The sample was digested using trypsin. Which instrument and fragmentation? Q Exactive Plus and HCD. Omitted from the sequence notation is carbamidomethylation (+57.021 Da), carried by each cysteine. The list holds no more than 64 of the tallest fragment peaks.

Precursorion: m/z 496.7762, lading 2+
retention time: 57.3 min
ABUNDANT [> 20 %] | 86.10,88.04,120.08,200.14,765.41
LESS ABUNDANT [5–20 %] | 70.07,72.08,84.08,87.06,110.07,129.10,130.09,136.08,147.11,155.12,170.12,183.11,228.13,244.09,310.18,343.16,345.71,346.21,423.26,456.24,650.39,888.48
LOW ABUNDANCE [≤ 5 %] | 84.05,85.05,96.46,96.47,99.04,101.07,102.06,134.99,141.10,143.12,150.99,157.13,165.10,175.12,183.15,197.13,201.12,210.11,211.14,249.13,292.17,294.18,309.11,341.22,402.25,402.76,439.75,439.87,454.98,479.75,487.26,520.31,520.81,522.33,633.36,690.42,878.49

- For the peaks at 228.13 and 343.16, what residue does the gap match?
  Taking the difference yields 115.03, in agreement with aspartate (D), residue mass 115.03.

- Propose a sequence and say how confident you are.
  1. NIDQVLYK (confidence 0.99)

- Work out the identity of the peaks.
  147.11 y(1)
310.18 y(2)
423.26 y(3)
522.33 y(4)
650.39 y(5)
765.41 y(6)
878.49 y(7)
439.75 y(7)++
228.13 b(2)
343.16 b(3)
129.10 y(1)-H2O
130.09 y(1)-NH3
292.17 y(2)-H2O
633.36 y(5)-NH3
87.06 a(1)
200.14 a(2)
244.09 internal DQ
341.22 internal QVL
456.24 internal IDQV
72.08 imm. V
84.05 imm. Q-NH3
84.08 imm. K-NH3
86.10 imm. L/I
88.04 imm. D
101.07 imm. Q
136.08 imm. Y

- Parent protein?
  Vit-6 (WBGene00278499, A0A2A6BXK3, Pristionchus pacificus), residues 766 to 773; number of other genes with the same peptide: 3.